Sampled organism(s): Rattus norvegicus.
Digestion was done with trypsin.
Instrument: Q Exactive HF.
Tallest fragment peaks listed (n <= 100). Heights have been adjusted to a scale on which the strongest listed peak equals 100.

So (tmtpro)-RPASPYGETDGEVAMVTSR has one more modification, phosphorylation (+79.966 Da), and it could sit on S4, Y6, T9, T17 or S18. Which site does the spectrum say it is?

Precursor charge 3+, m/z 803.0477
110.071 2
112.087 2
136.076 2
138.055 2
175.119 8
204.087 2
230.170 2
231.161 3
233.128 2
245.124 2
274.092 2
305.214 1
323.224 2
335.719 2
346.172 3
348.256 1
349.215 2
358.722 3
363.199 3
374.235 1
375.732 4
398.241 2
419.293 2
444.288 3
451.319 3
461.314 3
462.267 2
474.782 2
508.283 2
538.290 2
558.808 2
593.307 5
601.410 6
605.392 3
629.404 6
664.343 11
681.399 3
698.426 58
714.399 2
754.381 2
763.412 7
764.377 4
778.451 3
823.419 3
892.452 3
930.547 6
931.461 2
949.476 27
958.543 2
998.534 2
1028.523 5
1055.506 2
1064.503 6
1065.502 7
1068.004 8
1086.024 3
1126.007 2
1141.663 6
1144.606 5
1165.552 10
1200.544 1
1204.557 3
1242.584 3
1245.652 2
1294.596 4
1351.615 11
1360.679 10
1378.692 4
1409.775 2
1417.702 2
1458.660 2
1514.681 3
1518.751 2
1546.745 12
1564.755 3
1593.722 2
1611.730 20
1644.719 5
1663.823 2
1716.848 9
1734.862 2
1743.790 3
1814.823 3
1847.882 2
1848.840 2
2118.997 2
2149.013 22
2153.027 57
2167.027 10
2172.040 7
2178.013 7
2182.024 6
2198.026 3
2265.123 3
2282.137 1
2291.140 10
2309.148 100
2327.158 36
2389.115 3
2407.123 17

The peptide is (tmtpro)-RPAS(ph)PYGETDGEVAMVTSR, with the modification on S4. S4 accounts for y14 at 1514.681 and y15 at 1611.730, which Y6 cannot do. Placement on S4 fits y11 at 1165.552, y13 at 1351.615 and y15 at 1611.730; placement on T9 does not. Putting the modification on S4 matches y6 at 664.343, y9 at 949.476 and y15 at 1611.730; putting it on T17 does not.

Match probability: 99%
Fragment assignments: R-17 immonium at 112.09 | Y immonium at 136.08 | y1 at 175.12 | b1^2+ at 231.16 | y2-17 at 245.12 | whole tag at 305.21 | y3-17 at 346.17 | y3 at 363.20 | b5-98^2+ at 398.24 | b1 at 461.31 | y4 at 462.27 | b7-98^2+ at 508.28 | y5 at 593.31 | a3 at 601.41 | b3 at 629.40 | y6 at 664.34 | b4-98 at 698.43 | y7 at 763.41 | y8 at 892.45 | y9-18 at 931.46 | y9 at 949.48 | b6-98 at 958.54 | y10 at 1064.50 | y10 iso1 at 1065.50 | b8-98 at 1144.61 | y11 at 1165.55 | b8 at 1242.58 | b9-98 at 1245.65 | y12 at 1294.60 | y13 at 1351.62 | b10-98 at 1360.68 | b11-98 at 1417.70 | b10 at 1458.66 | y14 at 1514.68 | b12-98 at 1546.75 | y15-18 at 1593.72 | y15 at 1611.73 | b12 at 1644.72 | b14-98 at 1716.85 | b13 at 1743.79 | b14 at 1814.82 | b15-98 at 1847.88 | y18-98 at 1848.84 | prec at 2407.12